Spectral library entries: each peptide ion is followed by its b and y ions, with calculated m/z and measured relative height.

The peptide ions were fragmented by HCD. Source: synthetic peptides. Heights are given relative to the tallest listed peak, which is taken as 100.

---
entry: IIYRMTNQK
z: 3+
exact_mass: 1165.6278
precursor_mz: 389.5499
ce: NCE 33
ions:
  147.11: 100  # y(1)
  195.11: 11  # y(3)(2+)
  275.17: 9  # y(2)
  389.21: 23  # y(6)(2+)
  390.24: 14  # b(3)
  470.74: 50  # y(7)(2+)
  527.28: 44  # y(8)(2+)
  621.30: 16  # y(5)
  940.47: 11  # y(7)

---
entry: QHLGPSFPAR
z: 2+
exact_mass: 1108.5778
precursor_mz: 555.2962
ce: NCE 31
ions:
  175.12: 7  # y(1)
  246.16: 1  # y(2)
  266.12: 17  # b(2)
  337.68: 2  # y(6)(2+)
  343.21: 11  # y(3)
  366.20: 1  # y(7)(2+)
  379.21: 15  # b(3)
  436.23: 1  # b(4)
  490.28: 4  # y(4)
  491.27: 14  # y(9)(2+)
  577.31: 3  # y(5)
  674.36: 38  # y(6)
  731.38: 100  # y(7)
  767.38: 1  # b(7)
  844.47: 80  # y(8)
  981.53: 1  # y(9)

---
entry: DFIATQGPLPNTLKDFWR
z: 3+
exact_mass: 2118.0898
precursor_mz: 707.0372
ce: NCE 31
ions:
  175.12: 12  # y(1)
  263.10: 100  # b(2)
  361.20: 4  # y(2)
  376.19: 46  # b(3)
  447.22: 16  # b(4)
  508.27: 21  # y(3)
  540.29: 2  # y(8)(2+)
  548.27: 5  # b(5)
  588.81: 83  # y(9)(2+)
  623.29: 12  # y(4)
  645.35: 4  # y(10)(2+)
  693.88: 25  # y(11)(2+)
  722.39: 98  # y(12)(2+)
  733.35: 4  # b(7)
  751.39: 14  # y(5)
  786.42: 17  # y(13)(2+)
  836.94: 45  # y(14)(2+)
  864.47: 21  # y(6)
  872.46: 56  # y(15)(2+)
  929.00: 8  # y(16)(2+)
  965.52: 7  # y(7)
  1002.54: 2  # y(17)(2+)
  1079.56: 5  # y(8)
  1176.62: 53  # y(9)
  1386.75: 5  # y(11)
  1443.77: 7  # y(12)

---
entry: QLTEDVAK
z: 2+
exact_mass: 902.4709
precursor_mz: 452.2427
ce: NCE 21
ions:
  147.11: 20  # y(1)
  218.15: 25  # y(2)
  242.15: 14  # b(2)
  317.22: 17  # y(3)
  331.67: 72  # y(6)(2+)
  388.21: 2  # y(7)(2+)
  432.25: 42  # y(4)
  561.29: 41  # y(5)
  662.34: 100  # y(6)
  775.42: 8  # y(7)

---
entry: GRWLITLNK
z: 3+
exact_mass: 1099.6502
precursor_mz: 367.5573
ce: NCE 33
ions:
  147.11: 36  # y(1)
  214.13: 63  # b(2)
  261.16: 91  # y(2)
  374.24: 28  # y(3)
  400.21: 56  # b(3)
  475.29: 60  # y(4)
  513.29: 100  # b(4)
  588.37: 11  # y(5)
  626.38: 8  # b(5)

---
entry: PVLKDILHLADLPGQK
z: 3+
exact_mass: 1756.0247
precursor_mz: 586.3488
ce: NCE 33
ions:
  147.11: 35  # y(1)
  197.13: 90  # b(2)
  275.17: 8  # y(2)
  310.21: 20  # b(3)
  332.19: 11  # y(3)
  429.25: 82  # y(4)
  458.78: 66  # b(8)(2+)
  489.77: 37  # y(9)(2+)
  515.33: 21  # b(9)(2+)
  542.33: 40  # y(5)
  546.31: 5  # y(10)(2+)
  550.84: 8  # b(10)(2+)
  553.33: 11  # b(5)
  602.86: 6  # y(11)(2+)
  608.36: 49  # b(11)(2+)
  657.36: 23  # y(6)
  660.37: 23  # y(12)(2+)
  664.90: 21  # b(12)(2+)
  666.42: 10  # b(6)
  724.42: 51  # y(13)(2+)
  728.39: 84  # y(7)
  741.94: 8  # b(14)(2+)
  780.96: 100  # y(14)(2+)
  830.49: 23  # y(15)(2+)
  841.48: 63  # y(8)
  916.56: 9  # b(8)
  978.54: 28  # y(9)
  1091.62: 11  # y(10)
  1204.70: 5  # y(11)
  1319.73: 6  # y(12)

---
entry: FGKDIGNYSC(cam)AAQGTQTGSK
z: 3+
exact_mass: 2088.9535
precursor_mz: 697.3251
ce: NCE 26
ions:
  147.11: 3  # y(1)
  234.14: 3  # y(2)
  291.17: 9  # y(3)
  333.19: 1  # b(3)
  366.69: 1  # b(7)(2+)
  392.21: 12  # y(4)
  403.70: 11  # y(8)(2+)
  439.22: 7  # y(9)(2+)
  448.22: 14  # b(4)
  474.74: 1  # y(10)(2+)
  491.74: 8  # b(9)(2+)
  520.27: 6  # y(5)
  554.76: 11  # y(11)(2+)
  561.30: 11  # b(5)
  571.75: 7  # b(10)(2+)
  598.27: 7  # y(12)(2+)
  607.27: 12  # b(11)(2+)
  618.32: 4  # b(6)
  621.32: 14  # y(6)
  642.79: 12  # b(12)(2+)
  678.34: 100  # y(7)
  679.80: 3  # y(13)(2+)
  706.82: 13  # b(13)(2+)
  732.37: 16  # b(7)
  735.33: 3  # b(14)(2+)
  765.34: 2  # y(15)(2+)
  785.85: 2  # b(15)(2+)
  806.40: 60  # y(8)
  877.44: 58  # y(9)
  895.43: 13  # b(8)
  900.40: 1  # b(17)(2+)
  948.47: 31  # y(10)
  971.95: 1  # y(19)(2+)
  972.43: 2  # b(19)(2+)
  982.46: 10  # b(9)
  1108.51: 18  # y(11)
  1142.49: 6  # b(10)
  1195.54: 8  # y(12)
  1213.53: 7  # b(11)
  1284.57: 8  # b(12)